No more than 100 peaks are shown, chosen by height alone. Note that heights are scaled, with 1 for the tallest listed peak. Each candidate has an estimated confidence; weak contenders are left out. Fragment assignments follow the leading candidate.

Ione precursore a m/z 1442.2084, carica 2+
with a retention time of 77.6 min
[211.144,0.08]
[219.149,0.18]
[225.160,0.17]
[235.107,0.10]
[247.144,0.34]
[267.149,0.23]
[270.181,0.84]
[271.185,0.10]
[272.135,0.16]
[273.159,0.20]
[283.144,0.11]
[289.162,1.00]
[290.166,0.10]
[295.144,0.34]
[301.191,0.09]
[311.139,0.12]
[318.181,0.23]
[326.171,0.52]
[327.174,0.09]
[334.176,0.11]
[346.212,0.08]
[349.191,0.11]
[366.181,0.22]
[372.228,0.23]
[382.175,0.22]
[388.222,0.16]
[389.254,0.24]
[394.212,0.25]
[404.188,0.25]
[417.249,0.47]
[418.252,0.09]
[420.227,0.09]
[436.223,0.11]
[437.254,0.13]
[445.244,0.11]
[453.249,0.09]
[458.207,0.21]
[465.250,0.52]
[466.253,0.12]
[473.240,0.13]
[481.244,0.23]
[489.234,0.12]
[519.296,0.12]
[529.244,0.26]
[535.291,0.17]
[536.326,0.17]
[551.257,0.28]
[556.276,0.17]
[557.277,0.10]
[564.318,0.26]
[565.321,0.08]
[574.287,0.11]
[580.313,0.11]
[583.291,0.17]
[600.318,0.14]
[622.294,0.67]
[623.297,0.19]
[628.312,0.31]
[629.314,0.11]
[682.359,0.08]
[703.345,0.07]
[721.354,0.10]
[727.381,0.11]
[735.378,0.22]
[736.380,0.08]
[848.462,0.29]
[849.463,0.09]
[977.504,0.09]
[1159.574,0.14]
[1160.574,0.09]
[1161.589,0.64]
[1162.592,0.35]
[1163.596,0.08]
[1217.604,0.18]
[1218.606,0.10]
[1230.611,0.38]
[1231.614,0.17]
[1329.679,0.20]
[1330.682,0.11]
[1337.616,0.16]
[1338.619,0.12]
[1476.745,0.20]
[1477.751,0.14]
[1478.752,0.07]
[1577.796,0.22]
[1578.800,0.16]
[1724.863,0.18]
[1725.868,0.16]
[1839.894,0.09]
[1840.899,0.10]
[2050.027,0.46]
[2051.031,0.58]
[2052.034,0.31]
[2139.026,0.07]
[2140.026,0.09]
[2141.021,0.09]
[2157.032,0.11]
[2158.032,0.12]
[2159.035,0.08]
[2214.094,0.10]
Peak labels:
  270.181 b3
  271.185 b3+i
  272.135 y2-NH3
  289.162 y2
  290.166 y2+i
  326.171 int PLD
  327.174 int PLD+i
  346.212 int VVF
  389.254 a4
  394.212 int VFF
  404.188 y3
  417.249 b4
  418.252 b4+i
  458.207 int FFY
  473.240 int PLDF
  489.234 int YPLD
  536.326 a5
  551.257 y4
  557.277 int VFFY
  564.318 b5
  565.321 b5+i
  574.287 int PLDFT
  622.294 y5
  623.297 y5+i
  721.354 int PLDFTF
  727.381 b6
  735.378 y6
  736.380 y6+i
  848.462 y7
  849.463 y7+i
  977.504 y8
  1159.574 y10-H2O
  1160.574 y10-H2O+i
  1337.616 y11
  1338.619 y11+i
  2139.026 y18-H2O
  2140.026 y18-H2O+i
  2141.021 y18-H2O+2i
  2157.032 y18
  2158.032 y18+i
  2159.035 y18+2i
Proposed sequence: AVVFFYPLDFTFVC[Carbamidomethyl]P[Oxidation]SELIAFDNR (70%)

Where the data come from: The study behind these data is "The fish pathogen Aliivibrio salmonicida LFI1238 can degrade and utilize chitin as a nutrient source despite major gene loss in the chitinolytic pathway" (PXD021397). The sample originates from Aliivibrio salmonicida LFI1238. The sample: strain: LFI1238; medium: minimal medium with 1% beta-chitin as sole carbon source; time: mid-exponential phase. The digestion used trypsin. Mass spectrometer: Q Exactive. Fragmentation method: HCD.